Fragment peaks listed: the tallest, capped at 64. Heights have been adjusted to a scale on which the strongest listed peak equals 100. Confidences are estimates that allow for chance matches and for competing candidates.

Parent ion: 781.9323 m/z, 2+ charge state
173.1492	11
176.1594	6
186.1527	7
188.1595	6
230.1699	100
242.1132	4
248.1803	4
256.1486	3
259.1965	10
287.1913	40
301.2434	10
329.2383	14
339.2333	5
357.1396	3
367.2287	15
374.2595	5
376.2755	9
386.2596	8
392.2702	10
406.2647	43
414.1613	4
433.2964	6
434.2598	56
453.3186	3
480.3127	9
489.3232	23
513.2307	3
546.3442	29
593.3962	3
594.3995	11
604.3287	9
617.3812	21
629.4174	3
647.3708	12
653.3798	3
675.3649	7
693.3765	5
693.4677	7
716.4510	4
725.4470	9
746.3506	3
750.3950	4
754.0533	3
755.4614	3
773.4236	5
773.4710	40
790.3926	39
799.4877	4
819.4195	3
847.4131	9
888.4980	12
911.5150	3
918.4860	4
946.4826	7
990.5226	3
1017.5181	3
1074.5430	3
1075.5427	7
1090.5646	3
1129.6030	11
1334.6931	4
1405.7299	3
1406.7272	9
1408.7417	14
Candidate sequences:
#1 (tmt)-GFP(ox)GADGVAGP(ox)K(tmt): 75%
#2 none of these: 25%
Assigned peaks: y1 (376.2755), y2 (489.3232), y3 (546.3442), y4 (617.3812), y5 (716.4510), y6 (773.4710), y7 (888.4980), y10 (1129.6030), b1 (287.1913), b2 (434.2598), b4 (604.3287), b5 (675.3649), b6 (790.3926), b7 (847.4131), b8 (946.4826), b9 (1017.5181), b10 (1074.5430), a1 (259.1965), a2 (406.2647), a5 (647.3708), a7 (819.4195), a8 (918.4860), precursor-NH3²⁺ (773.4236), int(P(ox)GA) (242.1132), int(P(ox)GAD) (357.1396), int(P(ox)GADG) (414.1613), int(P(ox)GADGV) (513.2307), whole tag (230.1699)

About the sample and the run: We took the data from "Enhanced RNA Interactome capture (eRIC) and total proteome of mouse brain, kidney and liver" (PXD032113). Source species: Mus musculus. The sample: strain: C57BL/6J; genotype: wild type. Protease for the digest: trypsin. Tandem mass spectra were obtained on Orbitrap Fusion Lumos.